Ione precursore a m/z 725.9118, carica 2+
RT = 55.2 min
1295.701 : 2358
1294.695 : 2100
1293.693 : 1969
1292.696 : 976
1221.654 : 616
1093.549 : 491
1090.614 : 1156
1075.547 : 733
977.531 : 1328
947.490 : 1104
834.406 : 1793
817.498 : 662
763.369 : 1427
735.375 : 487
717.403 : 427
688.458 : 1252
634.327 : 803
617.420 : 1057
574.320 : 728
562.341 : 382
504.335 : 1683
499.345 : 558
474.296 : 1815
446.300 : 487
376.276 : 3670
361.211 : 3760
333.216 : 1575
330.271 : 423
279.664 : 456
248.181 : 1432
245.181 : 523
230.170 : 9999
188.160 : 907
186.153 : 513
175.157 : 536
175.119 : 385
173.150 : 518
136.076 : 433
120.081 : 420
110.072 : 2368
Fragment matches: 376.276 y1, 504.335 y2, 617.420 y3, 688.458 y4, 817.498 y5, 977.531 y6, 1090.614 y7, 361.211 b1, 474.296 b2, 634.327 b3, 763.369 b4, 834.406 b5, 947.490 b6, 1075.547 b7, 333.216 a1, 446.300 a2, 735.375 a4, 717.403 parent-NH3++, 230.170 tag ion
Matches:
1) [TMT6plex]-MIC[Carbamidomethyl]EALQK[TMT6plex]: almost certain
Modified residues: a TMT 6/10/11-plex tag on the N-terminus, carbamidomethylation on C3 and a TMT 6/10/11-plex tag on K8
Elemental formula: C57[13C]8H113N13[15N]2O17S2
Monoisotopic mass: 1449.8089 Da
Precursor error: +0.1 ppm
Taxon: Oreochromis niloticus
Order not shown by the fragments: none

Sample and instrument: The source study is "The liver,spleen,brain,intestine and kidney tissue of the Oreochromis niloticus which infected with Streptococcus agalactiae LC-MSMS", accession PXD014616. The biological material was derived from Oreochromis niloticus niloticus. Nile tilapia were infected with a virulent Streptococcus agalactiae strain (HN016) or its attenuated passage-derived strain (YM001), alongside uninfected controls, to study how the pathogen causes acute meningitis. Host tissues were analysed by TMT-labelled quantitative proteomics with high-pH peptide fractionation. Tissue lysis in urea/SDS, reduction, alkylation, trypsin digestion, TMT labelling, pooling, high-pH reversed-phase fractionation, then nanoLC C18 with Q Exactive MS/MS (m/z 350-1300). Sample conditions: fraction: 5. Protease: trypsin. Instrument: Q Exactive; fragmentation: HCD.